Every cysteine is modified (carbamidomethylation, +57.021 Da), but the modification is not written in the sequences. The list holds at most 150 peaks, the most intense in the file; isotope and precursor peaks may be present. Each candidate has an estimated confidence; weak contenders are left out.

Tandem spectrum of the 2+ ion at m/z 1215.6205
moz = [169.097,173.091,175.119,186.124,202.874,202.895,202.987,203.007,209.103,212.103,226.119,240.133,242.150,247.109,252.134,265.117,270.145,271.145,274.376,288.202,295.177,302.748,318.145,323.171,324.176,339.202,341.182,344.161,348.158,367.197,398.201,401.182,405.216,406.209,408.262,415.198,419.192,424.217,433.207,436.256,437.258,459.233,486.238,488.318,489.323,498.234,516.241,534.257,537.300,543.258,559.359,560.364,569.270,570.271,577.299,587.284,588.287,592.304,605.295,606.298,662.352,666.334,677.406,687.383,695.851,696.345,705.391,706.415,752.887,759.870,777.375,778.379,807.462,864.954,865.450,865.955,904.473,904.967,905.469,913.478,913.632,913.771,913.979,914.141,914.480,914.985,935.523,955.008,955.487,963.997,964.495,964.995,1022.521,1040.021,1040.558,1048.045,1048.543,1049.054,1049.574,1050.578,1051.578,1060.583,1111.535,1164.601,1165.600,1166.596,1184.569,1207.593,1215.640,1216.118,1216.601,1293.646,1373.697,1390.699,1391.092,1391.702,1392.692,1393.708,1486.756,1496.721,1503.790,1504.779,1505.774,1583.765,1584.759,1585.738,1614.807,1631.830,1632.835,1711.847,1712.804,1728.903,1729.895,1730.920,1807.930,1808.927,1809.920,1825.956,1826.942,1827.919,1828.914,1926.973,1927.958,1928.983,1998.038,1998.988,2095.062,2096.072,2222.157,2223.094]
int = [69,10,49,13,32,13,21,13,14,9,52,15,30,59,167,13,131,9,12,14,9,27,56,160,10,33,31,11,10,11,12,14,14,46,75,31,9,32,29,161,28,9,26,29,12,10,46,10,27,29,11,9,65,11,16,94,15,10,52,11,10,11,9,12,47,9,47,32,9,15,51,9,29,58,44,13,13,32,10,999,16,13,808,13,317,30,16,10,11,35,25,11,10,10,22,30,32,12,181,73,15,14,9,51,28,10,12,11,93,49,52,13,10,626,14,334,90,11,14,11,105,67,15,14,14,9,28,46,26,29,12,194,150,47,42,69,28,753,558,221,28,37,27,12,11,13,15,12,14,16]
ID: YTAPATPPQLPEDNQTFASLLR
Chance of being right: 0.99
Mods: none
Protein match: RH13070p (mRpS28, Q8SX15)
Location: 66-87
Species: Drosophila melanogaster
Order not shown by the fragments: Y1-T2, S19-L20
Ions assigned:
AP internal	169.097
TA internal	173.091
y1+	175.119
PQ internal	226.119
APA internal	240.133
QL internal	242.150
b2-H2O+	247.109
TAP-H2O internal	252.134
b2+	265.117
TAP internal	270.145
y2+	288.202
b3-H2O+	318.145
PPQ internal	323.171
PPQ internal iso1	324.176
PQL internal	339.202
TAPA internal	341.182
PATP internal	367.197
a4+	405.216
b4-H2O+	415.198
TPPQ internal	424.217
b4+	433.207
PPQL internal	436.256
PPQL internal iso1	437.258
b5-H2O+	486.238
y4+	488.318
y4+ iso1	489.323
y5+	559.359
a6+	577.299
b6-H2O+	587.284
b6-H2O+ iso1	588.287
b6+	605.295
b6+ iso1	606.298
PPQLPE internal	662.352
y12++	695.851
y6+	706.415
y7+	807.462
y15++	864.954
y15++ iso1	865.450
y15++ iso2	865.955
y16-H2O++	904.473
y16-NH3++	904.967
y16-NH3++ iso1	905.469
y16++	913.478
y16++ iso1	913.979
y16++ iso2	914.480
y16++ iso3	914.985
y8+	935.523
y17-H2O++	955.008
y17-NH3++	955.487
y17++	963.997
y17++ iso1	964.495
y17++ iso2	964.995
b10-H2O+	1022.521
b10+	1040.558
y19++	1048.045
y19++ iso1	1048.543
y9+	1049.574
y9+ iso1	1050.578
y9+ iso2	1051.578
y10+	1164.601
y10+ iso1	1165.600
y10+ iso2	1166.596
y11+	1293.646
y12+	1390.699
y12+ iso1	1391.702
y13-NH3+	1486.756
y13+	1503.790
y14-NH3+	1614.807
y14+	1631.830
y14+ iso1	1632.835
y15-NH3+	1711.847
y15+	1728.903
y15+ iso1	1729.895
y16-H2O+	1807.930
y16-NH3+	1808.927
y16-NH3+ iso1	1809.920
y16+	1825.956
y17+	1926.973
y18+	1998.038
y19+	2095.062
y19+ iso1	2096.072

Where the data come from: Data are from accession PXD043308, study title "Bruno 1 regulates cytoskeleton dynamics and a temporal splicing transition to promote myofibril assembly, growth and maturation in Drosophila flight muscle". Sample: Drosophila melanogaster. Conditions of this sample: material: flight muscle. Enzyme: trypsin. Peptides were fragmented with HCD and the spectra were recorded on Q Exactive HF.